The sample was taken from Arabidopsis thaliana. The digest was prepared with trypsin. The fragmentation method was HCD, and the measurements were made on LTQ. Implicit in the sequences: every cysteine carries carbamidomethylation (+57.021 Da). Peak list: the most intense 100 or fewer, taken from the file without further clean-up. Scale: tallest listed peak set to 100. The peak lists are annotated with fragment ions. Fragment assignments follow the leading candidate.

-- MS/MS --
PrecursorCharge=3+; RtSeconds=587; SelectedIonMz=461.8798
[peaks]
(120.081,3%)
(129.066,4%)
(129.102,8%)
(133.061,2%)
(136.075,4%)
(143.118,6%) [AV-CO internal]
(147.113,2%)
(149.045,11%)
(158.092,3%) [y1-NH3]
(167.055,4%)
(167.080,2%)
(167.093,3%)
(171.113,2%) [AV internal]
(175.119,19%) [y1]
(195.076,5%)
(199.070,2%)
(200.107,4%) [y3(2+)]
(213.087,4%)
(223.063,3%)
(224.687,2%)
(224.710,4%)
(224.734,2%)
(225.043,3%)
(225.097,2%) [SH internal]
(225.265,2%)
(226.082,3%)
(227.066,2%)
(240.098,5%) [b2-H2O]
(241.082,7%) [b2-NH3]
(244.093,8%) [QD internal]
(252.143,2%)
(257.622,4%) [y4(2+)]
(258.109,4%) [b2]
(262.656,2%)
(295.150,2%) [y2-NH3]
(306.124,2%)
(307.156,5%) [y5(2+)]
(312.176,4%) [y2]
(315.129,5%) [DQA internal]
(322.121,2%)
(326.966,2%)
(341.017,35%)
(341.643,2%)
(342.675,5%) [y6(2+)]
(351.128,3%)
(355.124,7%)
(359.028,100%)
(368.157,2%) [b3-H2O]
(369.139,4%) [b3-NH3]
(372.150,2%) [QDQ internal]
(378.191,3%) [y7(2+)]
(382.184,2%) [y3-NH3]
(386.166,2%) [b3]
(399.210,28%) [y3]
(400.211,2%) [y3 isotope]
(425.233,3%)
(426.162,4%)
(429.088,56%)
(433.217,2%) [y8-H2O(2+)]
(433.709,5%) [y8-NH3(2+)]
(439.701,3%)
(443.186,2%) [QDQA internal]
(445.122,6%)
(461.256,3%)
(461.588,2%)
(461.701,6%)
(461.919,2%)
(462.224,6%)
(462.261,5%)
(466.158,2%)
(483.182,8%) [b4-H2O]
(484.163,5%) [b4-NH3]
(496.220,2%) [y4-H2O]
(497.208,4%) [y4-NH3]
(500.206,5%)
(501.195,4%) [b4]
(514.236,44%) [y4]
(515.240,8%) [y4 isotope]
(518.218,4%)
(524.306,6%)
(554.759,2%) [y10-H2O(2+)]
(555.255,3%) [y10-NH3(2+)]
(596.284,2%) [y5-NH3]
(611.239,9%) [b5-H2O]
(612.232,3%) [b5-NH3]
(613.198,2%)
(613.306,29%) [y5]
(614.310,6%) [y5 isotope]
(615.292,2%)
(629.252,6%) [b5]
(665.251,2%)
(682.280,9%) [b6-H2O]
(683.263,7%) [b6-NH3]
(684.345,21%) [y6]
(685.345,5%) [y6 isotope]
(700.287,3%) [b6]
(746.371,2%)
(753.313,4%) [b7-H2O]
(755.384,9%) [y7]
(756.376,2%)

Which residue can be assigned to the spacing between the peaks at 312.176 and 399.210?
Delta = 87.034; match: serine (S) (residue mass 87.032).

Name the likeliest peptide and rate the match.
* QEQDQAAVDSHR [99%]

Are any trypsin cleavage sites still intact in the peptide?
It has none.

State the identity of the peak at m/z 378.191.
Peak m/z 378.191 -> y7(2+): the last 7 residues (AAVDSHR), charge 2+.

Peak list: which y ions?
y1, y2, y3, y4, y5, y6 and y7.